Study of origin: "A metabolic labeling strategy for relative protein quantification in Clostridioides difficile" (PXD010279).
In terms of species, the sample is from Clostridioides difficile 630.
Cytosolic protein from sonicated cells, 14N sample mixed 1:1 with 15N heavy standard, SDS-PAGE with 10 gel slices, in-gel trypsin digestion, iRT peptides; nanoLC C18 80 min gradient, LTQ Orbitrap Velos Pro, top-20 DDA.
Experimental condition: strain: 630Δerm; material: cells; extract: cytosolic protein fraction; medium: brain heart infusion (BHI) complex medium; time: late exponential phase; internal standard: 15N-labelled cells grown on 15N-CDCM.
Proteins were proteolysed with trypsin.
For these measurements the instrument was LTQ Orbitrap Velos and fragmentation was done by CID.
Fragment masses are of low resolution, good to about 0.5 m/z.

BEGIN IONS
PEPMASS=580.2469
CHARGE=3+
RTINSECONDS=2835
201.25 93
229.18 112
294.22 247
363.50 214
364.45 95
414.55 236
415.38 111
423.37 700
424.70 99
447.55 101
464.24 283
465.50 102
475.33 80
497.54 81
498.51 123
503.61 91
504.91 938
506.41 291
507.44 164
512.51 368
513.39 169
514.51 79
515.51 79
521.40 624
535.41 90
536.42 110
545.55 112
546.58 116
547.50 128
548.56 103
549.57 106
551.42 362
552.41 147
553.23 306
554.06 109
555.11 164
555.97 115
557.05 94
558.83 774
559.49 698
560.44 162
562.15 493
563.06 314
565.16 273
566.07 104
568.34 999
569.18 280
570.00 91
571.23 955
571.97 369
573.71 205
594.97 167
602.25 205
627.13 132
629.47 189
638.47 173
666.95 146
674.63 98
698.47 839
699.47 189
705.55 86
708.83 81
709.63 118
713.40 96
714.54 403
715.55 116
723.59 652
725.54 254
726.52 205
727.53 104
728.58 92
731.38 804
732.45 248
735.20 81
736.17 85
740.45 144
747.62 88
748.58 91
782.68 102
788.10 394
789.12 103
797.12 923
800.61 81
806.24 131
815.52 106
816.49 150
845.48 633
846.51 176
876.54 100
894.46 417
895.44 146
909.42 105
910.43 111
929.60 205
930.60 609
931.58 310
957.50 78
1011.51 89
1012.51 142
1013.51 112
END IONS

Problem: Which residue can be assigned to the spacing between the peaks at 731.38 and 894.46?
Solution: Difference 163.08, in line with tyrosine (Y) (residue mass 163.06).

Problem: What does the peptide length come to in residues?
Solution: Its length is 14 residues.

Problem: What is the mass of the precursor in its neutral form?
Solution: With 1.00728 as the proton mass, (m/z − 1.00728) × 3 = 1737.719 Da.

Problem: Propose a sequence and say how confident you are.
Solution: KNDEDEYM(ox)M(ox)SGLFK, probability 0.99

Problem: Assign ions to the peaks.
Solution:
mz,ion
294.22,y2
423.37,y7^2
504.91,y8^2
521.40,b8^2
551.42,y5
552.41,y5 13C
594.97,b9^2
602.25,b5
627.13,y10^2
638.47,b10^2
666.95,b11^2
698.47,y6
699.47,y6 13C
713.40,b6-18
714.54,b12-18^2
723.59,b12^2
731.38,b6
732.45,b6 13C
797.12,b13^2
845.48,y7
846.51,y7 13C
894.46,b7
895.44,b7 13C

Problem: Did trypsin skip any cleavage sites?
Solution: Missed after K1; count 1.